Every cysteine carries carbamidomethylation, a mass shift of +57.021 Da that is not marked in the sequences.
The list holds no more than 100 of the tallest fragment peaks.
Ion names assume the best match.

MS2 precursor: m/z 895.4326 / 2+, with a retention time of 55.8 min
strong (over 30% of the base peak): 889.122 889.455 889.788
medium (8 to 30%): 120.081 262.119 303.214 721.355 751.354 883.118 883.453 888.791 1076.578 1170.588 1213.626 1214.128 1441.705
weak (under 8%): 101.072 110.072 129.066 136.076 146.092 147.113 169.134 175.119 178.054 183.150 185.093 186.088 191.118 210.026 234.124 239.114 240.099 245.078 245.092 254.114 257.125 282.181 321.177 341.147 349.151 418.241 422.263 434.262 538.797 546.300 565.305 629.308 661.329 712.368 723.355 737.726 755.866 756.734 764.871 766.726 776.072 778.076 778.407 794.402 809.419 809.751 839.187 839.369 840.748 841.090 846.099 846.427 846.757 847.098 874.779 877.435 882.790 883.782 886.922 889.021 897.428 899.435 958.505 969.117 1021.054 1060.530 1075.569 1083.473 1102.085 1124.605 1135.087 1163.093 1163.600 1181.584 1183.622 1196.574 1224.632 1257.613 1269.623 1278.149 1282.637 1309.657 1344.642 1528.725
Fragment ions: 120.081 (immonium F) | 147.113 (y1) | 234.124 (a2) | 245.092 (b2-NH3) | 262.119 (b2) | 321.177 (y3) | 349.151 (b3) | 434.262 (y4) | 565.305 (y5) | 629.308 (y11(2+)) | 712.368 (y6) | 721.355 (y13(2+)) | 755.866 (y14-H2O(2+)) | 764.871 (y14(2+)) | 794.402 (y7-NH3) | 886.922 (parent-NH3(2+)) | 958.505 (y8) | 1170.588 (y10) | 1257.613 (y11) | 1344.642 (y12) | 1441.705 (y13) | 1528.725 (y14)
Leading candidate: FNSPSSPDFVFMLSSK, probability 0.99
Mods: none | Chemical formula: C82H120N18O25S | Calculated monoisotopic mass: 1788.8393 Da | Bonds covered: 11 of 15 | From protein: DNA repair and recombination protein RAD54-like (RAD54L, Q92698) | Location: 559-574 | Taxon: Homo sapiens

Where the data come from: organism=Homo sapiens. The digestion used trypsin. Peptide fragmentation: HCD.